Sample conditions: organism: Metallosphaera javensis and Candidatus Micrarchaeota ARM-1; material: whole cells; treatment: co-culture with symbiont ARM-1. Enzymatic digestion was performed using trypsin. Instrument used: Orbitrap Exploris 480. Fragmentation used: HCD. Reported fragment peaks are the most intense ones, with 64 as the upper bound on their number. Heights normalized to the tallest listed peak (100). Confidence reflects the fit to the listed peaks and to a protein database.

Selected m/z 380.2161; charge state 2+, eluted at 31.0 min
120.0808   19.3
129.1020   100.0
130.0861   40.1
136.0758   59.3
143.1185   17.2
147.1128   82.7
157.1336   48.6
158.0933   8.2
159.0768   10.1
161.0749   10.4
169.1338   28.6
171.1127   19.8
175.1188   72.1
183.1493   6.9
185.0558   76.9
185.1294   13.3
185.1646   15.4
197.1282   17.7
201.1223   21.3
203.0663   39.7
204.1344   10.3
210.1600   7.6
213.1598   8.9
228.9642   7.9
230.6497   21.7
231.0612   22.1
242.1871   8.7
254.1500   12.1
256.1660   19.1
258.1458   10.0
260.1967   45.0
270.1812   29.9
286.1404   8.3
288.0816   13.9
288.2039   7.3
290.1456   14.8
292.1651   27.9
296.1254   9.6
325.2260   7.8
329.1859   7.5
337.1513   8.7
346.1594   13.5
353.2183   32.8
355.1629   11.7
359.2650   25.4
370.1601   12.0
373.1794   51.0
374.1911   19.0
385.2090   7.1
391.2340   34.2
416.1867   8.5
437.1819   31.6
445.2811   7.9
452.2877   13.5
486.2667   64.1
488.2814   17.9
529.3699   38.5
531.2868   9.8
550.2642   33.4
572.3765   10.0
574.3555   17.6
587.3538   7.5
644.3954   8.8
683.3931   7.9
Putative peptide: DDGLVLK (confident)
Modified residues: none | Calculated mass: 758.4174 Da | Explained intensity: 31% | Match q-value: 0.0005
Annotated peaks: 129.1020: y1-H2O, 147.1128: y1, 260.1967: y2, 130.0861: y1-NH3, 203.0663: a2, 529.3699: y5, 270.1812: int GLV, 359.2650: y3, 231.0612: b2, 288.0816: b3, 644.3954: y6, 242.1871: y2-H2O, 286.1404: int DGL, 385.2090: int DGLV
Another precursor seems to contribute: YKVPVLM[Oxidation]DR [z=3] - 175.1188: y1, 290.1456: y2, 292.1651: b2, 391.2340: b3, 437.1819: y3, 550.2642: y4, 587.3538: b5